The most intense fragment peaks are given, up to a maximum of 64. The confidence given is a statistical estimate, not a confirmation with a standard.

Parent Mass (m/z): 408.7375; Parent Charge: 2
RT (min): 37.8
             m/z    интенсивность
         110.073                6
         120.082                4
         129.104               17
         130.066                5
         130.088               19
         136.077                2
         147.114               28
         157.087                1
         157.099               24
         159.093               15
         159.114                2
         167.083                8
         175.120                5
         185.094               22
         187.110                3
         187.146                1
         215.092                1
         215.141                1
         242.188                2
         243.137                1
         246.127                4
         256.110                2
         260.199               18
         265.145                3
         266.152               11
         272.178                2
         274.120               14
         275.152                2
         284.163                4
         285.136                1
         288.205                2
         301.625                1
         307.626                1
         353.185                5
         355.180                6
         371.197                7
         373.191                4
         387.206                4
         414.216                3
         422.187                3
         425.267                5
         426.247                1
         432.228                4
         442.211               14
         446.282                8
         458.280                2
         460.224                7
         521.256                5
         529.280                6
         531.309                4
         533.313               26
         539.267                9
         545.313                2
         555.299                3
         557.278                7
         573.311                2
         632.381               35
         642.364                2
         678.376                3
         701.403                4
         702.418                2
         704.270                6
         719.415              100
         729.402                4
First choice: PSVSWIK
Certainty: 98%
Competing matches: none found
Calculated mass: 815.4541 Da; Error: +7.7 ppm; Intensity explained: 80%; Backbone bonds with an ion: 6 of 6; Measured neutral mass: 815.460 Da; Order taken from the database: none
Peak annotations: y1-H2O = 129.104, y1-NH3 = 130.088, y1 = 147.114, a2 = 157.099, imm W = 159.093, int(SV-CO) = 159.114, b2-H2O = 167.083, b2 = 185.094, int(SV) = 187.110, y2-H2O = 242.188, int(SW-CO) = 246.127, int(SW-H2O) = 256.110, y2 = 260.199, b3-H2O = 266.152, int(SW) = 274.120, b3 = 284.163, b4-H2O = 353.185, int(VSW-H2O) = 355.180, b4 = 371.197, int(VSW) = 373.191, int(SWI) = 387.206, y3 = 446.282, int(SVSW) = 460.224, a5 = 529.280, y4 = 533.313, b5-H2O = 539.267, b5 = 557.278, y5 = 632.381, y6-H2O = 701.403, y6 = 719.415

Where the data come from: The sample was taken from Homo sapiens. Proteins were cut into peptides with trypsin. Fragmented using HCD.